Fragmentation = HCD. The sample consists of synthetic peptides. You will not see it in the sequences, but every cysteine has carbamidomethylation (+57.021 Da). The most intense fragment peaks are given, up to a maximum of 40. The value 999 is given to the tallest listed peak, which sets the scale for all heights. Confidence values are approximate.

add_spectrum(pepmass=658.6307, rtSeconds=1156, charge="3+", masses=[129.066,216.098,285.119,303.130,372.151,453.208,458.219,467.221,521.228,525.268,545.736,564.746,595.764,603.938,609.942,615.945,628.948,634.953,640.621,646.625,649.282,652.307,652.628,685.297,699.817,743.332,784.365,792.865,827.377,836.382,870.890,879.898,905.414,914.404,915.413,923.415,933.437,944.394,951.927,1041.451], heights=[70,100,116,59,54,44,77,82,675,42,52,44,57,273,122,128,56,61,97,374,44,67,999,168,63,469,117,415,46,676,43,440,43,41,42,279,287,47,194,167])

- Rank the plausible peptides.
  AGSSSVSRGGSPCVCYTNK, probability 0.99

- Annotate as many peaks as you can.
  652.63 -> precursor-H2O^3+, 836.38 -> y15^2+, 521.23 -> y8^2+, 743.33 -> y13^2+, 879.90 -> y16^2+, 792.87 -> y14^2+, 933.44 -> b11, 923.42 -> y17^2+, 951.93 -> y18^2+, 685.30 -> y5, 1041.45 -> y8, 615.95 -> y17^3+, 784.37 -> y6, 285.12 -> b4-H2O, 216.10 -> b3, 467.22 -> b11^2+, 458.22 -> b11-H2O^2+, 129.07 -> b2, 699.82 -> y12^2+, 634.95 -> y18^3+, 303.13 -> b4, 595.76 -> b13^2+, 372.15 -> b5-H2O, 944.39 -> y7, 827.38 -> y15-H2O^2+, 564.75 -> y9^2+, 870.89 -> y16-H2O^2+, 525.27 -> y4